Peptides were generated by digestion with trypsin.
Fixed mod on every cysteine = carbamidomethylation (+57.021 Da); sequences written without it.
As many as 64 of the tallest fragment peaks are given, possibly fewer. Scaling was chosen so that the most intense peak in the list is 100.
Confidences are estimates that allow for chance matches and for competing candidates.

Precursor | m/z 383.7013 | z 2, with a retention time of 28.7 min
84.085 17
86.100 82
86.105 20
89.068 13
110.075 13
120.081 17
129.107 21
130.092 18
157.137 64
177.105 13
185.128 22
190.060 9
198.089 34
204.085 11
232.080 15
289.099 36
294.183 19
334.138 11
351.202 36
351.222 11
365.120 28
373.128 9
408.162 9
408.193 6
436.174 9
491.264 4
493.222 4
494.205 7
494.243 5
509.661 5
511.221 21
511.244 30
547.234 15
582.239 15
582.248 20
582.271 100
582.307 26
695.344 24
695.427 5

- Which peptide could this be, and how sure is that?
  ALACGFK
Match confidence: 95%

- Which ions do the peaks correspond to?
  m/z 120.081: F immonium
m/z 185.128: b2
m/z 289.099: int(ACG)
m/z 294.183: y2
m/z 351.202: y3
m/z 493.222: y4-H2O
m/z 494.205: y4-NH3
m/z 582.271: y5

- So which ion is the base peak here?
  The m/z 582.271 peak is y5, meaning the last 5 residues (ACGFK), charge 1+.

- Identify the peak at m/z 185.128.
  m/z 185.128, ion b2, the first 2 residues (AL), charge 1+.

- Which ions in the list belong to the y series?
  y2, y3 and y5.